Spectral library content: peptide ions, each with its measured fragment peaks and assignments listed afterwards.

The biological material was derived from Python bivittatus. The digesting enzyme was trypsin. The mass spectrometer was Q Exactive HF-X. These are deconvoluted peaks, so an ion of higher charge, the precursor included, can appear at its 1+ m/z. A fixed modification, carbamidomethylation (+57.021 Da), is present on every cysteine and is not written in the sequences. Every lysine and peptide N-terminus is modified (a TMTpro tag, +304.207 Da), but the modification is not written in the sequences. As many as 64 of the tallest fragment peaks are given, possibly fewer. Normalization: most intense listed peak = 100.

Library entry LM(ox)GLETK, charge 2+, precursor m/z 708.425
mass:110.072 I:19
mass:120.081 I:3
mass:136.076 I:3
mass:173.150 I:3
mass:175.119 I:8
mass:179.170 I:2
mass:230.170 I:25
mass:232.177 I:4
mass:233.180 I:7
mass:248.194 I:3
mass:276.217 I:10
mass:305.215 I:22 annotation:cleaved tag
mass:321.212 I:2
mass:322.241 I:3
mass:323.225 I:18
mass:348.257 I:4
mass:350.236 I:2
mass:376.252 I:2
mass:376.288 I:2
mass:388.288 I:7
mass:390.304 I:14 annotation:a1
mass:404.283 I:2
mass:418.299 I:24 annotation:b1
mass:451.320 I:26 annotation:y1
mass:501.336 I:6 annotation:b2-CH4SO
mass:535.342 I:2 annotation:y2-NH3
mass:546.359 I:4
mass:548.374 I:2
mass:552.369 I:13 annotation:y2
mass:558.357 I:3 annotation:b3-CH4SO
mass:565.335 I:4 annotation:b2
mass:622.356 I:2 annotation:b3
mass:643.446 I:3
mass:671.442 I:5 annotation:b4-CH4SO
mass:681.411 I:9 annotation:y3
mass:735.441 I:3 annotation:b4
mass:794.496 I:2 annotation:y4
mass:800.485 I:9 annotation:b5-CH4SO
mass:851.517 I:10 annotation:y5
mass:864.482 I:5 annotation:b5
mass:870.536 I:2
mass:901.533 I:3 annotation:b6-CH4SO
mass:919.543 I:2
mass:934.555 I:15 annotation:y6-CH4SO
mass:998.551 I:3 annotation:y6
mass:1047.637 I:5
mass:1111.638 I:2
mass:1122.685 I:5
mass:1178.713 I:5
mass:1186.679 I:2
mass:1191.709 I:14
mass:1196.727 I:88
mass:1242.706 I:3
mass:1255.612 I:4
mass:1255.720 I:3
mass:1260.625 I:6
mass:1260.726 I:34
mass:1268.761 I:2
mass:1281.767 I:8
mass:1333.836 I:2
mass:1351.845 I:100
mass:1400.819 I:3
mass:1415.747 I:8
mass:1415.842 I:44 annotation:precursor
Confidence in the match: 0.99

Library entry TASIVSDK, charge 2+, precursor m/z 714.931
mass:136.076 I:1
mass:173.150 I:2
mass:175.119 I:2
mass:176.160 I:1
mass:179.170 I:2
mass:230.170 I:21
mass:232.177 I:4
mass:233.180 I:9
mass:248.194 I:2
mass:305.214 I:15 annotation:cleaved tag
mass:362.236 I:4
mass:378.267 I:4 annotation:a1
mass:388.252 I:1
mass:388.288 I:6
mass:406.262 I:19 annotation:b1
mass:449.307 I:3 annotation:a2
mass:451.320 I:39 annotation:y1
mass:459.288 I:2 annotation:b2-H2O
mass:477.299 I:14 annotation:b2
mass:492.241 I:2
mass:536.337 I:3 annotation:a3
mass:546.322 I:5 annotation:b3-H2O
mass:564.332 I:29 annotation:b3
mass:566.347 I:10 annotation:y2
mass:595.323 I:1
mass:597.329 I:2
mass:631.410 I:1
mass:635.368 I:2 annotation:y3-H2O
mass:649.421 I:9 annotation:a4
mass:653.379 I:29 annotation:y3
mass:659.405 I:8 annotation:b4-H2O
mass:677.416 I:28 annotation:b4
mass:741.374 I:1
mass:748.490 I:3 annotation:a5
mass:752.448 I:20 annotation:y4
mass:776.484 I:28 annotation:b5
mass:845.395 I:1
mass:863.516 I:7 annotation:b6
mass:865.531 I:5 annotation:y5
mass:868.480 I:1
mass:952.564 I:8 annotation:y6
mass:960.533 I:2 annotation:b7-H2O
mass:978.543 I:19 annotation:b7
mass:996.554 I:4
mass:1023.601 I:8 annotation:y7
mass:1036.548 I:2
mass:1042.566 I:1
mass:1044.575 I:1
mass:1124.648 I:6
mass:1187.514 I:1
mass:1196.681 I:3
mass:1199.692 I:4
mass:1204.538 I:7
mass:1207.548 I:6
mass:1210.556 I:3
mass:1242.708 I:2
mass:1250.704 I:5
mass:1254.719 I:9
mass:1268.719 I:38
mass:1273.736 I:68
mass:1296.717 I:1
mass:1365.676 I:10
mass:1410.849 I:4
mass:1428.856 I:100 annotation:precursor
Confidence in the match: 0.99

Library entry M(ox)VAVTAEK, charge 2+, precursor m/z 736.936
mass:110.072 I:1
mass:175.119 I:2
mass:179.170 I:1
mass:230.170 I:9
mass:232.177 I:4
mass:233.180 I:7
mass:277.219 I:2
mass:305.214 I:9 annotation:cleaved tag
mass:323.225 I:1
mass:360.256 I:1
mass:388.251 I:8
mass:388.288 I:3
mass:433.276 I:1
mass:433.309 I:10 annotation:y1-H2O
mass:451.320 I:16 annotation:y1
mass:452.250 I:8 annotation:b1
mass:487.320 I:5 annotation:b2-CH4SO
mass:523.324 I:2 annotation:a2
mass:534.321 I:2
mass:551.319 I:5 annotation:b2
mass:558.357 I:10 annotation:b3-CH4SO
mass:580.362 I:7 annotation:y2
mass:622.355 I:8 annotation:b3
mass:629.431 I:1
mass:651.400 I:10 annotation:y3
mass:657.425 I:12 annotation:b4-CH4SO
mass:693.430 I:1 annotation:a4
mass:706.409 I:1
mass:721.423 I:7 annotation:b4
mass:752.447 I:18 annotation:y4
mass:758.472 I:6 annotation:b5-CH4SO
mass:760.415 I:2
mass:811.502 I:2
mass:822.472 I:4 annotation:b5
mass:829.509 I:3 annotation:b6-CH4SO
mass:851.516 I:8 annotation:y5
mass:893.508 I:2 annotation:b6
mass:922.550 I:11 annotation:y6
mass:958.553 I:7 annotation:b7-CH4SO
mass:1021.623 I:6 annotation:y7
mass:1022.550 I:4 annotation:b7
mass:1104.661 I:3
mass:1176.693 I:4
mass:1179.703 I:2
mass:1225.675 I:2
mass:1230.713 I:4
mass:1234.724 I:2
mass:1248.731 I:72
mass:1253.748 I:15
mass:1276.721 I:1
mass:1294.708 I:9
mass:1299.723 I:15
mass:1311.636 I:2
mass:1312.733 I:20
mass:1316.640 I:4
mass:1316.732 I:3
mass:1317.750 I:5
mass:1366.818 I:3
mass:1390.853 I:2
mass:1408.865 I:100
mass:1454.842 I:30
mass:1457.841 I:3
mass:1472.772 I:5
mass:1472.862 I:42 annotation:precursor
Confidence in the match: 0.99

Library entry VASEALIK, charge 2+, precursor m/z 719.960
mass:179.170 I:2
mass:230.170 I:10
mass:232.177 I:3
mass:233.180 I:9
mass:288.119 I:1 annotation:internal-ASE
mass:304.230 I:1
mass:305.214 I:11 annotation:cleaved tag
mass:359.156 I:2 annotation:internal-ASEA
mass:376.288 I:12 annotation:a1
mass:388.288 I:2
mass:404.283 I:30 annotation:b1
mass:451.320 I:34 annotation:y1
mass:472.240 I:2
mass:475.320 I:12 annotation:b2
mass:562.352 I:6 annotation:b3
mass:564.404 I:18 annotation:y2
mass:587.389 I:1
mass:663.400 I:2 annotation:a4
mass:673.384 I:2 annotation:b4-H2O
mass:677.488 I:11 annotation:y3
mass:691.395 I:17 annotation:b4
mass:714.377 I:2
mass:734.437 I:2 annotation:a5
mass:748.525 I:11 annotation:y4
mass:762.432 I:25 annotation:b5
mass:803.463 I:1
mass:806.472 I:1
mass:847.520 I:3 annotation:a6
mass:875.516 I:31 annotation:b6
mass:877.568 I:3 annotation:y5
mass:960.604 I:1 annotation:a7
mass:964.599 I:8 annotation:y6
mass:988.600 I:18 annotation:b7
mass:1006.611 I:1
mass:1035.637 I:15 annotation:y7
mass:1045.602 I:1
mass:1053.627 I:1
mass:1134.704 I:3
mass:1206.740 I:3
mass:1209.750 I:3
mass:1260.759 I:3
mass:1265.776 I:3
mass:1277.775 I:45
mass:1282.792 I:46
mass:1420.905 I:2
mass:1438.912 I:100 annotation:precursor
Confidence in the match: 0.99

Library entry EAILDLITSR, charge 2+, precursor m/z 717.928
mass:110.072 I:1
mass:112.087 I:1 annotation:R-NH3 immonium
mass:158.092 I:2 annotation:y1-NH3
mass:175.119 I:8 annotation:y1
mass:229.118 I:2
mass:230.170 I:4
mass:233.180 I:2
mass:245.124 I:2 annotation:y2-NH3
mass:258.108 I:1
mass:259.092 I:2
mass:262.151 I:2 annotation:y2
mass:305.214 I:3 annotation:cleaved tag
mass:323.225 I:1
mass:342.202 I:1 annotation:internal-ILD
mass:346.172 I:3 annotation:y3-NH3
mass:363.198 I:2 annotation:y3
mass:406.262 I:1 annotation:a1
mass:418.299 I:2
mass:434.257 I:7 annotation:b1
mass:451.320 I:8
mass:476.282 I:1 annotation:y4
mass:505.294 I:5 annotation:b2
mass:517.366 I:3
mass:550.388 I:2
mass:586.389 I:1
mass:589.367 I:36 annotation:y5
mass:604.399 I:4
mass:618.378 I:7 annotation:b3
mass:687.365 I:1 annotation:y6-NH3
mass:699.472 I:2
mass:704.392 I:3 annotation:y6
mass:721.453 I:2
mass:731.462 I:4 annotation:b4
mass:774.504 I:9
mass:817.477 I:3 annotation:y7
mass:836.480 I:3
mass:845.541 I:6
mass:846.489 I:21 annotation:b5
mass:930.565 I:3 annotation:y8
mass:935.548 I:1
mass:959.573 I:8 annotation:b6
mass:974.583 I:3
mass:1001.599 I:10 annotation:y9
mass:1072.658 I:2 annotation:b7
mass:1103.626 I:6
mass:1130.643 I:2
mass:1202.674 I:2
mass:1205.686 I:4
mass:1234.700 I:2
mass:1256.689 I:5
mass:1261.707 I:11
mass:1273.710 I:42
mass:1279.729 I:80
mass:1301.705 I:1
mass:1306.723 I:7
mass:1390.821 I:2
mass:1416.837 I:3
mass:1434.848 I:100 annotation:precursor
Confidence in the match: 0.99

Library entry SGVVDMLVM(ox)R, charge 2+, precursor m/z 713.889
mass:110.072 I:2
mass:112.087 I:2 annotation:R-NH3 immonium
mass:158.092 I:3 annotation:y1-NH3
mass:175.119 I:15 annotation:y1
mass:201.098 I:2
mass:215.103 I:2
mass:216.122 I:2
mass:230.170 I:6
mass:232.177 I:1
mass:233.180 I:3
mass:241.129 I:4
mass:258.156 I:3 annotation:y2-CH4SO
mass:305.128 I:2 annotation:y2-NH3
mass:305.214 I:4 annotation:cleaved tag
mass:323.225 I:2
mass:340.198 I:2
mass:364.252 I:1 annotation:a1
mass:390.304 I:2
mass:392.247 I:4 annotation:b1
mass:418.299 I:4
mass:449.268 I:2 annotation:b2
mass:451.320 I:4
mass:470.308 I:1 annotation:y4-CH4SO
mass:520.341 I:3 annotation:a3
mass:531.383 I:2
mass:548.337 I:8 annotation:b3
mass:552.368 I:2
mass:601.349 I:39 annotation:y5-CH4SO
mass:619.413 I:1 annotation:a4
mass:647.405 I:4 annotation:b4
mass:652.439 I:1
mass:665.347 I:6 annotation:y5
mass:675.437 I:1
mass:716.376 I:2 annotation:y6-CH4SO
mass:762.432 I:29 annotation:b5
mass:775.506 I:2
mass:815.446 I:2 annotation:y7-CH4SO
mass:893.472 I:13 annotation:b6
mass:971.534 I:4 annotation:y9-CH4SO
mass:978.561 I:1 annotation:a7
mass:1006.556 I:10 annotation:b7
mass:1058.564 I:3
mass:1077.630 I:5 annotation:a8
mass:1105.625 I:4 annotation:b8
mass:1130.602 I:3
mass:1133.611 I:4
mass:1184.613 I:4
mass:1189.628 I:11
mass:1202.636 I:42
mass:1207.655 I:95
mass:1231.639 I:8
mass:1249.686 I:1
mass:1252.622 I:2
mass:1265.801 I:3
mass:1266.636 I:4
mass:1270.652 I:8
mass:1270.817 I:4
mass:1290.752 I:2
mass:1320.727 I:3
mass:1344.761 I:1
mass:1362.773 I:100
mass:1411.749 I:3
mass:1426.772 I:13 annotation:precursor
mass:1426.938 I:6
Confidence in the match: 0.99